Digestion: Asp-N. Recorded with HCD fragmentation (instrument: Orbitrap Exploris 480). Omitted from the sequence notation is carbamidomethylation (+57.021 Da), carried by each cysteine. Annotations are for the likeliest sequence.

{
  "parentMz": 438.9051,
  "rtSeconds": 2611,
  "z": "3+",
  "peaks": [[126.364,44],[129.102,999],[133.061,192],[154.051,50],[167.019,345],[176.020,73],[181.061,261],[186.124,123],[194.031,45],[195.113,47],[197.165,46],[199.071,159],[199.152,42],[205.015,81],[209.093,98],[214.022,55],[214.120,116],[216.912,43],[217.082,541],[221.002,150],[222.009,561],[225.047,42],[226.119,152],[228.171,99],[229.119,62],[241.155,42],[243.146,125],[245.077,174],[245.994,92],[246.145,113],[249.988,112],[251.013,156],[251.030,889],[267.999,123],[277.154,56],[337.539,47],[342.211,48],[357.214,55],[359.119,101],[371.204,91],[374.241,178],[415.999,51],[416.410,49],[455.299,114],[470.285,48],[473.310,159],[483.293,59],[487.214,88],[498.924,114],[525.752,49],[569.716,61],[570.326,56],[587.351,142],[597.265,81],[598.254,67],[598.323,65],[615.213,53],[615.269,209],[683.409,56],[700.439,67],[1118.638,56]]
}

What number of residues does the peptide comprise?
Number of residues: 11.

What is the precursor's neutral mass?
1313.693 Da, found by subtracting 1.00728 from the m/z and multiplying the difference by 3.

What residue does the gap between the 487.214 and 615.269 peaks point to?
Spacing 128.055 -> glutamine (Q), residue mass 128.059.

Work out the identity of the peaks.
y1 = 133.061, y2 = 246.145, y3 = 374.241, y4 = 473.310, y5 = 587.351, y6 = 700.439, b2 = 245.077, b3 = 359.119, b4 = 487.214, b5 = 615.269, y2-NH3 = 229.119, y3-NH3 = 357.214, y4-H2O = 455.299, y5-NH3 = 570.326, y6-NH3 = 683.409, y6-NH3^2 = 342.211, y8-NH3^2 = 470.285, b5-H2O = 597.265, b5-NH3 = 598.254, a2 = 217.082, internal NKQ = 371.204

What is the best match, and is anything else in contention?
DENKQLNVKLN
Confidence: 99%
Other contenders: none in contention

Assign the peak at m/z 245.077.
Peak m/z 245.077 -> b2: the first 2 residues (DE), charge 1+.

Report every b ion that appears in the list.
b2, b3, b4 and b5.

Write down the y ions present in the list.
y1, y2, y3, y4, y5 and y6.

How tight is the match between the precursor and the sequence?
The mass error is -0.3 ppm, as the calculated m/z is 438.9053.